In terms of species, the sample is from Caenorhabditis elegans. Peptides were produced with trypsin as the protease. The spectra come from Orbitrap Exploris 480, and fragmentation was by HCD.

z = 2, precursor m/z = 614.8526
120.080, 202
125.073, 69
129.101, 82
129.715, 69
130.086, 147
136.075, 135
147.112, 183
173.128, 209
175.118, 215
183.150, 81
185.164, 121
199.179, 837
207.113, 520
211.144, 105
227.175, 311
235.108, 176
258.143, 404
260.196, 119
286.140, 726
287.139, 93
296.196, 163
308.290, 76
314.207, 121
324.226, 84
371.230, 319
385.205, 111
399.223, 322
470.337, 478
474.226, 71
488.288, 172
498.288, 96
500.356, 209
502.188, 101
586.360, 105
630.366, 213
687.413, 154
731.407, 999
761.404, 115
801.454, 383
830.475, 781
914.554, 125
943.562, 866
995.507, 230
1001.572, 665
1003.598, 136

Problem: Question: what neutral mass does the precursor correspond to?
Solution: Using (m/z − 1.00728) × 2, the mass is 1227.691 Da.

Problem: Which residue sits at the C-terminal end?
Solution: Lysine, K.

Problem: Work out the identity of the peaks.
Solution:
147.11 → y1
260.20 → y2
470.34 → y4
630.37 → y5
731.41 → y6
830.48 → y7
943.56 → y8
286.14 → b3
399.22 → b4
498.29 → b5
129.10 → y1-H2O
130.09 → y1-NH3
258.14 → a3
371.23 → a4
183.15 → int. PI-CO
199.18 → int. IL-CO
211.14 → int. PI
227.18 → int. IL
296.20 → int. LVT-H2O
314.21 → int. LVT
324.23 → int. PIL

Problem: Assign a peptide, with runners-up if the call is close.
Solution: N(+0.98)GILVTC(+57.02)PILK - 98%

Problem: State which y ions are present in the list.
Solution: y1, y2, y4, y5, y6, y7 and y8.

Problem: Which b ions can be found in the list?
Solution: b3, b4 and b5.

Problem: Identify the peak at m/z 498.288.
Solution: The peak at m/z 498.288 is the ion b5, which here means the first 5 residues (NGILV), charge 1+.